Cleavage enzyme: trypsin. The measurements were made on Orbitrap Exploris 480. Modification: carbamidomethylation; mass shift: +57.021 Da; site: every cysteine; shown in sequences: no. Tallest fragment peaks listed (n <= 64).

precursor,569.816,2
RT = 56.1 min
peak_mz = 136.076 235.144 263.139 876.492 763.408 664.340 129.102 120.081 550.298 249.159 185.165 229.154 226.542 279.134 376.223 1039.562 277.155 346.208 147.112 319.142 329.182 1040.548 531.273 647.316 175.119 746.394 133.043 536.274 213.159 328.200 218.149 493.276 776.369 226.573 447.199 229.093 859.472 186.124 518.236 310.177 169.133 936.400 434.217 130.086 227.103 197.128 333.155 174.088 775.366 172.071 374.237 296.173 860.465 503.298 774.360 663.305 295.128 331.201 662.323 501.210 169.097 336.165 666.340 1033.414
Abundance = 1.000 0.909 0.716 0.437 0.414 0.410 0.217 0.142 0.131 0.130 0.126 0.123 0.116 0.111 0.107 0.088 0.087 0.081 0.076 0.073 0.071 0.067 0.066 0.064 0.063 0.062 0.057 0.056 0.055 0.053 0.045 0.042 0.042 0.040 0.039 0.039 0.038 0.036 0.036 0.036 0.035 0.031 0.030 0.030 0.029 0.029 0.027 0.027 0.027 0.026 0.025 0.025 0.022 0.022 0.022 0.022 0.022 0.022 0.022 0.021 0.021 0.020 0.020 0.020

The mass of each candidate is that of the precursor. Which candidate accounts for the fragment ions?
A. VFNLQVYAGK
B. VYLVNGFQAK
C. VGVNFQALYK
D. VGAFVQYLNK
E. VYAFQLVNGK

B: VYLVNGFQAK. Matched b and y ions by option: 2 for A, 11 for B, 3 for C, 3 for D and 4 for E.

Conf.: high
Peak identities: 120.081 [imm F]; 129.102 [y(1)-H2O]; 130.086 [y(1)-NH3]; 136.076 [imm Y]; 147.112 [y(1)]; 172.071 [internal-NG]; 185.165 [internal-LV-CO]; 213.159 [internal-LV]; 218.149 [y(2)]; 235.144 [a(2)]; 249.159 [internal-YL-CO]; 263.139 [b(2)]; 277.155 [internal-YL]; 319.142 [internal-NGF]; 328.200 [y(3)-H2O]; 329.182 [y(3)-NH3]; 333.155 [internal-GFQ]; 346.208 [y(3)]; 376.223 [b(3)]; 447.199 [internal-NGFQ]; 493.276 [y(4)]; 550.298 [y(5)]; 647.316 [y(6)-NH3]; 664.340 [y(6)]; 763.408 [y(7)]; 859.472 [y(8)-NH3]; 876.492 [y(8)]; 1039.562 [y(9)]